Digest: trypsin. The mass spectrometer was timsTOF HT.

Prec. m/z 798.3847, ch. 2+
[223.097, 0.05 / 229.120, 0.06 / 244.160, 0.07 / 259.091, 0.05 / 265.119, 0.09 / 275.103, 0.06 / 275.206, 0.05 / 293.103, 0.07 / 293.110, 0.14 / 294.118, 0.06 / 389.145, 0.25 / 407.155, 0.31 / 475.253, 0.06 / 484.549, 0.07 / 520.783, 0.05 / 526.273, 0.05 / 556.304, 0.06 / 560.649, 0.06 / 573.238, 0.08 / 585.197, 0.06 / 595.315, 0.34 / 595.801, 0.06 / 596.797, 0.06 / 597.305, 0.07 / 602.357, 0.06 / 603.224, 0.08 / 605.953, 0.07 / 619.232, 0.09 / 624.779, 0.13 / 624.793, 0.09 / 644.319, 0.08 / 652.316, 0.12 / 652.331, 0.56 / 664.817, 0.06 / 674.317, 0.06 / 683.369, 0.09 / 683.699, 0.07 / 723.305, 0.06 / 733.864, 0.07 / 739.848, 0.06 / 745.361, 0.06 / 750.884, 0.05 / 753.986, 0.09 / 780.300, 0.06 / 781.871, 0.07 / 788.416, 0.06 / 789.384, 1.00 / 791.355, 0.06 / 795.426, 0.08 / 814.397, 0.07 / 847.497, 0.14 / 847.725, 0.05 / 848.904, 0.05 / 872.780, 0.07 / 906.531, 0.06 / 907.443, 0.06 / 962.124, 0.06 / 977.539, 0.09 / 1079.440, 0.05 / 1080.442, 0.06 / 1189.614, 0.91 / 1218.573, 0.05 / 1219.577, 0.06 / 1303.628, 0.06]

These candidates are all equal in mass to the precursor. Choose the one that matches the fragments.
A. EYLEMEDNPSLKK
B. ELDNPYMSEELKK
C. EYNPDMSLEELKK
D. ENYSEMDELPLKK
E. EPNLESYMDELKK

Which one? C, EYNPDMSLEELKK.

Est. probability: 99%
Marked peaks:
- 259.091: EE internal
- 265.119: a2
- 275.103: b2-H2O
- 275.206: y2
- 293.110: b2
- 389.145: b3-H2O
- 407.155: b3
- 595.315: y10(2+)
- 619.232: b5
- 652.331: y11(2+)
- 733.864: y12(2+)
- 789.384: precursor-H2O(2+)
- 977.539: y8
- 1079.440: b9
- 1080.442: b9 isotope
- 1189.614: y10